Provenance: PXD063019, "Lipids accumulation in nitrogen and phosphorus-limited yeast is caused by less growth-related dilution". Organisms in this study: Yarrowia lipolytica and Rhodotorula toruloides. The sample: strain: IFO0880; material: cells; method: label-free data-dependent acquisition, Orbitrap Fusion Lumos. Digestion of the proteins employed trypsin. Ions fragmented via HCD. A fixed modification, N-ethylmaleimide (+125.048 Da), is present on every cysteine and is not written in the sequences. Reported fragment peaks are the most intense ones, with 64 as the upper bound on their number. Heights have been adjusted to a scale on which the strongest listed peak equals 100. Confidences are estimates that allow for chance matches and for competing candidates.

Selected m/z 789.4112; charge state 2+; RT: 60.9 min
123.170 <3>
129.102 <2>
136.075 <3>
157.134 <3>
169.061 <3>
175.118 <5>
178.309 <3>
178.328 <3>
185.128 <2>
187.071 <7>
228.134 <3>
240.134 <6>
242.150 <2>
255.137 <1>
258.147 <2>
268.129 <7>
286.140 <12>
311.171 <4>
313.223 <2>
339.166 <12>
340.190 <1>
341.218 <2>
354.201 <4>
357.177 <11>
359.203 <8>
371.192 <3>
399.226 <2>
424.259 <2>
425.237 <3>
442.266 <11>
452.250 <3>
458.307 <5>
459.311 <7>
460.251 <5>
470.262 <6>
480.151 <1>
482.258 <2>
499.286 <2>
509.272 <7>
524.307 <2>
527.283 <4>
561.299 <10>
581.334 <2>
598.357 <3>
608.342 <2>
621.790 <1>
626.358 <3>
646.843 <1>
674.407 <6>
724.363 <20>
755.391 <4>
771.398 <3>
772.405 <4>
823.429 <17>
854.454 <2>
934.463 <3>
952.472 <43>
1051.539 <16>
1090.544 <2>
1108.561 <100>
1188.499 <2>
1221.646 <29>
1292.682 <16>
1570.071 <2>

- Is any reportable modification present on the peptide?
  None to report.

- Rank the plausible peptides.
  EGVALGVEVYTTPSR
Match confidence: 99%

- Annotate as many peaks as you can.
  136.075 = imm. Y; 157.134 = internal AL-CO; 169.061 = b2-H2O; 175.118 = y1; 185.128 = internal AL; 187.071 = b2; 228.134 = internal GVA; 242.150 = internal ALG; 258.147 = a3; 268.129 = b3-H2O; 286.140 = b3; 339.166 = b4-H2O; 341.218 = internal GVAL; 357.177 = b4; 359.203 = y3; 399.226 = internal LGVE; 442.266 = a5; 452.250 = b5-H2O; 460.251 = y4; 470.262 = b5; 499.286 = a6; 509.272 = b6-H2O; 527.283 = b6; 561.299 = y5; 608.342 = b7-H2O; 646.843 = y12²⁺; 724.363 = y6; 755.391 = b8; 823.429 = y7; 854.454 = b9; 934.463 = y8-H2O; 952.472 = y8; 1051.539 = y9; 1090.544 = y10-H2O; 1108.561 = y10; 1221.646 = y11; 1292.682 = y12